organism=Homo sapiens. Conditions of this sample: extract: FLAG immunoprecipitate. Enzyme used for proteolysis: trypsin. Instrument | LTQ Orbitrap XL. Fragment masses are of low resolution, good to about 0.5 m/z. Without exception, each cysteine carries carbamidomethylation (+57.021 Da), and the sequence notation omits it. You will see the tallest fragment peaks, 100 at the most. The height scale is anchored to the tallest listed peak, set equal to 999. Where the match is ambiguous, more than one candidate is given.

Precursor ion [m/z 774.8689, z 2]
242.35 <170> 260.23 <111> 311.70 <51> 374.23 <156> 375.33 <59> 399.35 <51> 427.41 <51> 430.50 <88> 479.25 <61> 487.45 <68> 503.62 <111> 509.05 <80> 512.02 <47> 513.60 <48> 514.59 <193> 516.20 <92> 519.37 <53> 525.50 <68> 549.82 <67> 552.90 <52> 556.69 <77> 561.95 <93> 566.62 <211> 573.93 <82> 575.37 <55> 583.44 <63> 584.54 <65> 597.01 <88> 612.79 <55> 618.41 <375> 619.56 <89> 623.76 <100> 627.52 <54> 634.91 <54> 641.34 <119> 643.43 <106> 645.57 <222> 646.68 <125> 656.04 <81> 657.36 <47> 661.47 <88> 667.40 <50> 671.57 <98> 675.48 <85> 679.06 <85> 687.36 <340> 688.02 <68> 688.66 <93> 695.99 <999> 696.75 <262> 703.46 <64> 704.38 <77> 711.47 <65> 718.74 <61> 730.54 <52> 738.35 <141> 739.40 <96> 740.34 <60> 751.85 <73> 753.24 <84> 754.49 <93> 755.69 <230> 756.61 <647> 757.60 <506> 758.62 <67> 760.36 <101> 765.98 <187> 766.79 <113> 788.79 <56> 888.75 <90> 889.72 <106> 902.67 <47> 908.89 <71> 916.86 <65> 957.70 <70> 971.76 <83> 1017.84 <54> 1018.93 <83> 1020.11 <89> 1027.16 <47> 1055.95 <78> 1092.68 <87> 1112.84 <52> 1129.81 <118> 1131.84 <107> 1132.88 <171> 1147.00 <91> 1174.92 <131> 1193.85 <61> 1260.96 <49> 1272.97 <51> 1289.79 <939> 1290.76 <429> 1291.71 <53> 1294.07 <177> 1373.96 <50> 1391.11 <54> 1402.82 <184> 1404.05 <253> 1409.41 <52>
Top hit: ASPFEEDQNRDLK [near certain]
Molecular formula: C65H101N19O25
Monoisotopic mass: 1547.7216 Da
Precursor mass error: +1.1 ppm
Matched intensity: 34%
Measured neutral mass: 1547.723 Da
Peak identities: y5 = 645.57 | y7 = 888.75 | y8 = 1017.84 | y9 2+ = 573.93 | y11 2+ = 695.99 | b6 = 661.47 | b11 = 1289.79 | b12 = 1402.82 | y2-H2O = 242.35 | y4-H2O = 513.60 | y5-H2O = 627.52 | y6-NH3 = 756.61 | b6-H2O = 643.43 | parent-H2O 2+ = 765.98 | b11 isotope = 1290.76